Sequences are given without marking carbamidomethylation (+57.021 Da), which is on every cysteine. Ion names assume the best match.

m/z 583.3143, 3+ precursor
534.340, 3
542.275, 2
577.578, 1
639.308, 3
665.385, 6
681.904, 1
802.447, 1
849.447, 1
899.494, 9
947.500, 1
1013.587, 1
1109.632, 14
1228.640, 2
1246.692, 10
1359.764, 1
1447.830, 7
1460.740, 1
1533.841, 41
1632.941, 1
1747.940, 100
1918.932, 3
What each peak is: y4 at 534.340 | y5 +M at 665.385 | y6 +H at 802.447 | y7 +P at 899.494 | y9 +PL at 1109.632 | y10 +H at 1246.692 | y11 +I at 1359.764 | y13 +SS at 1533.841 | b6 at 639.308 | b8 +PL at 849.447 | b13 at 1460.740 | prec at 1747.940
Best candidate: DVSSIHPLPHMFVIR - confident
Modified residues: none; Chemical formula: C80H126N22O20S; Calculated mass: 1746.9239 Da; Precursor mass error: -1.6 ppm; Matched intensity: 90%; Cleavages seen: 9 of 14; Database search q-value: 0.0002; Order not fixed by the main ion series: D1-V2, P7-L8, F12-V13, I14-R15

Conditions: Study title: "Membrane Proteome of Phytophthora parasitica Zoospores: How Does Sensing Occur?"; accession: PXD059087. Taxonomy: Phytophthora nicotianae. Experimental condition: material: zoospore flagella membrane fraction; time: zoospore stage; medium: V8 liquid medium, then 2% water agar for 7 days, zoospores released in water; extract: membrane-enriched (Mem-PER), SDS-PAGE gel band in-gel tryptic digest. The proteins were cleaved with trypsin. Spectra were acquired on timsTOF Pro.